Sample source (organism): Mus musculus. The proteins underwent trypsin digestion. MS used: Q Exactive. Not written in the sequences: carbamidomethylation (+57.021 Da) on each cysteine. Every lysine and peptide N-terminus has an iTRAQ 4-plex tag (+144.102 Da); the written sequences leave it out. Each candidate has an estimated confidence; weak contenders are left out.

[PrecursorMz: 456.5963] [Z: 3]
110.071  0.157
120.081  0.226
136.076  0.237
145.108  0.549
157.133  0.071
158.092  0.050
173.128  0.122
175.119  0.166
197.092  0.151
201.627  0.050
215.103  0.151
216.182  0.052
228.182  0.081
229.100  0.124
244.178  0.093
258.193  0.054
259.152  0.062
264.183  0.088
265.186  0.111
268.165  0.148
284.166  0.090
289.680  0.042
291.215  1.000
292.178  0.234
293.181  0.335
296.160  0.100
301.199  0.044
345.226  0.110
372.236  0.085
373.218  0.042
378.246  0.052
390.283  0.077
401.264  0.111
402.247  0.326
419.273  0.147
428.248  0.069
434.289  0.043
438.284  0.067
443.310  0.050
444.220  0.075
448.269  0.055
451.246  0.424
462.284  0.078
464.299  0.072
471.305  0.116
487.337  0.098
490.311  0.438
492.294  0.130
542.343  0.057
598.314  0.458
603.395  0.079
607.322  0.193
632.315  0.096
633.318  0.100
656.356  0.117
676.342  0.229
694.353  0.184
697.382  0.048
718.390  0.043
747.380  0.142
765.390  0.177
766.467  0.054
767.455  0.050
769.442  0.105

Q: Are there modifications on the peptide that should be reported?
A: Yes. Present: deamidation on N4.

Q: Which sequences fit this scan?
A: VTFN(deam)SALAQK
Est. probability: 99%

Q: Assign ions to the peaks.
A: 120.081 Imm-F | 145.108 intact tag | 201.627 y2-NH3++ | 216.182 a1 | 244.178 b1 | 291.215 y1 | 345.226 b2 | 401.264 y2-H2O | 402.247 y2-NH3 | 419.273 y2 | 464.299 a3 | 490.311 y3 | 492.294 b3 | 603.395 y4 | 607.322 b4 | 676.342 b5-H2O | 694.353 b5 | 747.380 b6-H2O | 765.390 b6

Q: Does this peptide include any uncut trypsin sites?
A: No site was missed.

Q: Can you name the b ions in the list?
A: b1, b2, b3, b4, b5 and b6.